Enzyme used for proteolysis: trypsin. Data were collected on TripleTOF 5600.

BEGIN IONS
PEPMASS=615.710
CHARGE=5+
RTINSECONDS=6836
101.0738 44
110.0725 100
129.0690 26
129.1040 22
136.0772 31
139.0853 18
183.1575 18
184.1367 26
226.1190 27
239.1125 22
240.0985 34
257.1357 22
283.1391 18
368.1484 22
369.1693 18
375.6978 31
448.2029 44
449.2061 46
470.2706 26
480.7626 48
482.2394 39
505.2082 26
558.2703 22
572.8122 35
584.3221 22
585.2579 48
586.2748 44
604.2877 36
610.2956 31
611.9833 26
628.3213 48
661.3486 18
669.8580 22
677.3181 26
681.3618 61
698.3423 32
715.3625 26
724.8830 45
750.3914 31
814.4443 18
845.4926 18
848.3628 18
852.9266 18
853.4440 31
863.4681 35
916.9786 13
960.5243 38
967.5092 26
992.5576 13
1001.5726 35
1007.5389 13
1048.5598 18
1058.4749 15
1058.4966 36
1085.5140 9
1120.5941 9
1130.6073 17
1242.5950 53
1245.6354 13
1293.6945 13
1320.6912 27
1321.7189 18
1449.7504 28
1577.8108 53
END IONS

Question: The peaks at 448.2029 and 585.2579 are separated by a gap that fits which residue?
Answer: The observed gap, 137.0550, agrees with the residue mass of histidine (H), 137.0589.

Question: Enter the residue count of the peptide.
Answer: The peptide is 25 residues long.

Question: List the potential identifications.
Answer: YFHHLLRPQQQQQQPSPLS[Phospho]PNSHVK
Probability correct: 99%
Lower-ranked matches: nothing close

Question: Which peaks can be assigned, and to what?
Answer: 110.07 (immonium H), 129.10 (y1-18), 136.08 (immonium Y), 226.12 (PQ internal), 283.14 (a2), 375.70 (y7-98^2), 448.20 (b3), 470.27 (y4), 480.76 (y9-98^2), 482.24 (PQQQ internal), 572.81 (y11-98^2), 584.32 (y5), 585.26 (b4), 610.30 (PQQQQ internal), 677.32 (y12-17^2), 681.36 (y6), 698.34 (b5), 724.88 (b11^2), 750.39 (y7-98), 848.36 (y7), 852.93 (b13^2), 863.47 (y8-98), 916.98 (b14^2), 960.52 (y9-98), 967.51 (b7), 1058.50 (y9), 1242.60 (y11), 1245.64 (y21^2), 1320.69 (b10)

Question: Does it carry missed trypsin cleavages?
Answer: None present.

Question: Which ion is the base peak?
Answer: m/z 110.0725 is labelled immonium H, which refers to the immonium ion of histidine.

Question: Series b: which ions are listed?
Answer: b3, b4, b5, b7, b10, b11, b13 and b14.